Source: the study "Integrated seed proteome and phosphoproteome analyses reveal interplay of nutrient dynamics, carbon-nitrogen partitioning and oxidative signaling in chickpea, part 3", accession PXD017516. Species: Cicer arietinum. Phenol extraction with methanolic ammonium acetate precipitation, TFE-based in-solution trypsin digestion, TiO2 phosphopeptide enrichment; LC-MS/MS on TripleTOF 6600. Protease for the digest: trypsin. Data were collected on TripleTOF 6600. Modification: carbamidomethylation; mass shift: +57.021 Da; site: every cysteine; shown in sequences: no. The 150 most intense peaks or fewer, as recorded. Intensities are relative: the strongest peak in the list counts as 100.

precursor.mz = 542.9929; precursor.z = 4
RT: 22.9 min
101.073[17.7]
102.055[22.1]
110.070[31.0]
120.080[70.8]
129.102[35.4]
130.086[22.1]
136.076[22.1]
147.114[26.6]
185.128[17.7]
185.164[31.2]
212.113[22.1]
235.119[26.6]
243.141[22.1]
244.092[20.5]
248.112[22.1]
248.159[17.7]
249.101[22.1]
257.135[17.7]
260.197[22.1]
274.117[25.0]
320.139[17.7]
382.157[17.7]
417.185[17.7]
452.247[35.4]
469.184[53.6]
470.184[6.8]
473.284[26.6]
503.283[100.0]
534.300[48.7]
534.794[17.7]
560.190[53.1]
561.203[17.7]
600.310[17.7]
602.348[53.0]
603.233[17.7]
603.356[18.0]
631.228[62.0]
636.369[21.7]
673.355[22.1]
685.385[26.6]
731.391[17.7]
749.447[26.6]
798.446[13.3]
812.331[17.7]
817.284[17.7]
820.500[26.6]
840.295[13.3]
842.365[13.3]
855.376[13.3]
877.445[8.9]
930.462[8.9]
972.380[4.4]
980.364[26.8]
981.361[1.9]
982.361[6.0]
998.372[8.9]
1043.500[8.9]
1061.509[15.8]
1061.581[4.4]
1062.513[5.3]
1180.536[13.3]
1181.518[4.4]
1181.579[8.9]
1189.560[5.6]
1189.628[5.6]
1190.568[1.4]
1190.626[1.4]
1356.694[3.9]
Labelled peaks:
y1 +K 147.114
y2 +L 260.197
y5 +GDA 503.283
y6 +V 602.348
y7 +E 731.391
y10 +NES 1061.509
b4 560.190
b5 +A 631.228
b7 +AD 817.284
b8 +Y 980.364
y1-H2O 129.102
y1-NH3 130.086
y5-H2O++ 243.141
y10-H2O 1043.500
b3-H2O 382.157
b10-NH3++ 603.233
a2 257.135
internal-AL 185.128
internal-NE 244.092
E immonium 102.055
H immonium 110.070
F immonium 120.080
Y immonium 136.076
y6 13C 603.356
b8 13C 981.361
y10 13C 1062.513
Call: HFDCAADYKNESEVGDALK
Conf.: firm, 99%
Other possibilities: none
Mods: only the fixed ones
Chemical formula: C92H137N25O34S
Share of listed intensity explained: 51%
Backbone bonds with an ion: 10 of 18
Protein match: NADP-dependent D-sorbitol-6-phosphate dehydrogenase-like (LOC101498878, A0A1S2YNN3)
Measured neutral mass: 2167.942 Da